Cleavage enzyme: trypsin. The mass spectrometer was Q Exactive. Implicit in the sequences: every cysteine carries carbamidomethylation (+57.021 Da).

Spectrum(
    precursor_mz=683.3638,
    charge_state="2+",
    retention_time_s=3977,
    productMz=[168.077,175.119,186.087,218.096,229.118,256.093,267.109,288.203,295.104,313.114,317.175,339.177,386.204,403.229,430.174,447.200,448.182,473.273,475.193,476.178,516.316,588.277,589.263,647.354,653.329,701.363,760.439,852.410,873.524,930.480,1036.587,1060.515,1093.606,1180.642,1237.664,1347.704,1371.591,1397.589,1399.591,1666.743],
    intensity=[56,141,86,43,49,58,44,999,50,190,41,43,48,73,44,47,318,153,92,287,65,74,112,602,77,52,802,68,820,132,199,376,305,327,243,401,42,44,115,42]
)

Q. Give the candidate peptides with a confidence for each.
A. QGSGYLIMLDIR (prob. 0.99)

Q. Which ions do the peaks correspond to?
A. [(175.12, "y1"), (288.20, "y2"), (403.23, "y3"), (516.32, "y4"), (647.35, "y5"), (760.44, "y6"), (873.52, "y7"), (1036.59, "y8"), (1093.61, "y9"), (1180.64, "y10"), (1237.66, "y11"), (186.09, "b2"), (386.20, "y3-NH3"), (168.08, "b2-H2O"), (256.09, "b3-NH3"), (313.11, "b4-NH3"), (475.19, "b5-H2O"), (476.18, "b5-NH3"), (588.28, "b6-H2O"), (589.26, "b6-NH3"), (701.36, "b7-H2O"), (1060.52, "b10-H2O"), (229.12, "internal LD")]